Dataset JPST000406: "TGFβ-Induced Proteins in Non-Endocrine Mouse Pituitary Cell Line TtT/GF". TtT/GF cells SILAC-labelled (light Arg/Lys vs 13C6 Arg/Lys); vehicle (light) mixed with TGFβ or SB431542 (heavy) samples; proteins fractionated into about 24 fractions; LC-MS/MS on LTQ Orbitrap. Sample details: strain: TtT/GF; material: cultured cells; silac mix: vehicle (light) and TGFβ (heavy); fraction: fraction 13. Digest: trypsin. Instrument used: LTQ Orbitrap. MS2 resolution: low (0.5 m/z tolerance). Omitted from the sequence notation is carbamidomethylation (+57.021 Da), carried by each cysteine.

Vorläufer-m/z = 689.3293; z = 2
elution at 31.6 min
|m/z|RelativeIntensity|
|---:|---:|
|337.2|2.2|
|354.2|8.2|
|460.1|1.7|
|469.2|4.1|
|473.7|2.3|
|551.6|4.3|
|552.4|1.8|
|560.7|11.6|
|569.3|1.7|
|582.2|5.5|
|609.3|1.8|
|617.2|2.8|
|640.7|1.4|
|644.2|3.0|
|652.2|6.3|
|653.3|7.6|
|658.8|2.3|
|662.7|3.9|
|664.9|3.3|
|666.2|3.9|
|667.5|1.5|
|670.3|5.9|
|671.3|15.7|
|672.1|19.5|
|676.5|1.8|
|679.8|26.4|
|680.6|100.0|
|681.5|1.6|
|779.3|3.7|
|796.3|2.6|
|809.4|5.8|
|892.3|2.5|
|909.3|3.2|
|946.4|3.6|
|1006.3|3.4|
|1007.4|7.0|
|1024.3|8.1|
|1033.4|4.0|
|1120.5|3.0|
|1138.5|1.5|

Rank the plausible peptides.
CPSSHNILDNSK(+6) (confidence 99%)

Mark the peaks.
337.2 [y3-NH3] | 354.2 [y3] | 469.2 [y4] | 473.7 [y8++] | 560.7 [y10++] | 582.2 [y5] | 666.2 [b6-NH3] | 680.6 [p-H2O++] | 779.3 [b7-NH3] | 796.3 [b7] | 809.4 [y7] | 892.3 [b8-NH3] | 909.3 [b8] | 946.4 [y8] | 1006.3 [b9-H2O] | 1007.4 [b9-NH3] | 1024.3 [b9] | 1033.4 [y9] | 1120.5 [y10] | 1138.5 [b10]

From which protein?
7-methylguanosine phosphate-specific 5'-nucleotidase (Nt5c3b, Q3UFY7), residues 56 to 67.

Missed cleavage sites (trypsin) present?
Missed cleavages: none.